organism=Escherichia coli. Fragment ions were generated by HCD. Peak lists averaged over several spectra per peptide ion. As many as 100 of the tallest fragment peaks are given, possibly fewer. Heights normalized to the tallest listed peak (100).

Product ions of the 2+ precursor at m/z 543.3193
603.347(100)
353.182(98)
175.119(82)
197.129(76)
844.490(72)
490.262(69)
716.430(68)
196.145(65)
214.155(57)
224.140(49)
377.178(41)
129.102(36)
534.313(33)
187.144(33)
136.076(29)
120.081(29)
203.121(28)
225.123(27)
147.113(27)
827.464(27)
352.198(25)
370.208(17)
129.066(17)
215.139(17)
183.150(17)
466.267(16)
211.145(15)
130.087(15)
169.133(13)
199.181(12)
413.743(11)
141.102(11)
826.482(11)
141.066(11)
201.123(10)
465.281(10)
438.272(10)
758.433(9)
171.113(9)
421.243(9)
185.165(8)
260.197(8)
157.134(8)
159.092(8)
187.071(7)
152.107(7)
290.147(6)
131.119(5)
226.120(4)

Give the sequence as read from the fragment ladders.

Precursor m/z 543.3193, charge 2+, neutral mass 1084.624 Da.

y-ion ladder, read starting at the C-terminus, from H2O plus a proton (19.018):
y1 175.119: +156.101 = R
y2 290.147: +115.028 = D
y3 377.178: +87.031 = S
y4 490.262: +113.084 = L/I
y5 603.347: +113.085 = L/I
y6 716.430: +113.083 = L/I
y7 844.490: +128.060 = Q
The last y ion falls 241.14 short of MH+, which corresponds to possibly L/I + Q

Together the steps give {241.14}QLLLSDR, with each open stretch written as its mass. Read L as L or I.

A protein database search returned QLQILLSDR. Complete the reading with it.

- QL: calculated 241.143, observed 241.14
Total: 1084.624 Da calculated, 1084.624 Da from the precursor.

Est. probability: 0.99
Fragment matches:
- y1+, 175.12
- int LS, 201.12
- a2+, 214.16
- b2-H2O+, 224.14
- b2-NH3+, 225.12
- y2+, 290.15
- b3-H2O+, 352.20
- b3-NH3+, 353.18
- b3+, 370.21
- y3+, 377.18
- y7-H2O++, 413.74
- b4-H2O+, 465.28
- b4-NH3+, 466.27
- y4+, 490.26
- p-H2O++, 534.31
- y5+, 603.35
- y6+, 716.43
- y7-H2O+, 826.48
- y7-NH3+, 827.46
- y7+, 844.49